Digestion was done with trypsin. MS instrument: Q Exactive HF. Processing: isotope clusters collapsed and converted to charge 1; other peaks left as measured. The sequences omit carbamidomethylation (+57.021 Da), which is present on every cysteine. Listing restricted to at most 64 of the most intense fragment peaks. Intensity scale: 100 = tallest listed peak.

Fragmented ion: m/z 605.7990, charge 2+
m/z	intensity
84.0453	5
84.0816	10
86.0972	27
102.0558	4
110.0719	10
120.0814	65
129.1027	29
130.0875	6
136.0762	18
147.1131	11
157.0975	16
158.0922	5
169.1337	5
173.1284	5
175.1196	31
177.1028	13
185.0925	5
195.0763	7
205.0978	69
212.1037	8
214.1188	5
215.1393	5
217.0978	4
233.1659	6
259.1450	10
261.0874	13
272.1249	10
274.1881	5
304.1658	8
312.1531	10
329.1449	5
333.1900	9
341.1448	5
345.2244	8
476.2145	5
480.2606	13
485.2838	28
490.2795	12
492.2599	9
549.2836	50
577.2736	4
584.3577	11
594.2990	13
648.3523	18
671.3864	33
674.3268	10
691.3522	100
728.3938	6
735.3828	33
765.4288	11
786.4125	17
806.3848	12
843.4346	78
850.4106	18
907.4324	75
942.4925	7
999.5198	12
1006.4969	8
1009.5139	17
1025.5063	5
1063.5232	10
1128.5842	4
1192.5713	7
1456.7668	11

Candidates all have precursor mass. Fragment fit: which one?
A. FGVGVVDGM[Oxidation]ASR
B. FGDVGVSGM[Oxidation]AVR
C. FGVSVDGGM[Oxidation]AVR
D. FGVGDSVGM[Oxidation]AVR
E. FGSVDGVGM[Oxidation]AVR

D, sequence FGVGDSVGM[Oxidation]AVR. Match counts for b and y ions: 8 for A, 10 for B, 10 for C, 14 for D and 9 for E.

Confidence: very strong, 99%
Peaks accounted for: {"y1": 175.12, "y2": 274.19, "y3": 345.22, "y4": 492.26, "y5": 549.28, "y6": 648.35, "y7": 735.38, "y8": 850.41, "y9": 907.43, "y10": 1006.50, "y11": 1063.52, "b2": 205.10, "b3": 304.17, "b5": 476.21, "y1-NH3": 158.09, "y5-CH4SO": 485.28, "y7-CH4SO": 671.39, "y8-CH4SO": 786.41, "y9-CH4SO": 843.43, "y11-CH4SO": 999.52, "a2": 177.10, "internal-GVG": 214.12, "internal-VGD": 272.12, "internal-GVGD": 329.14, "imm F": 120.08}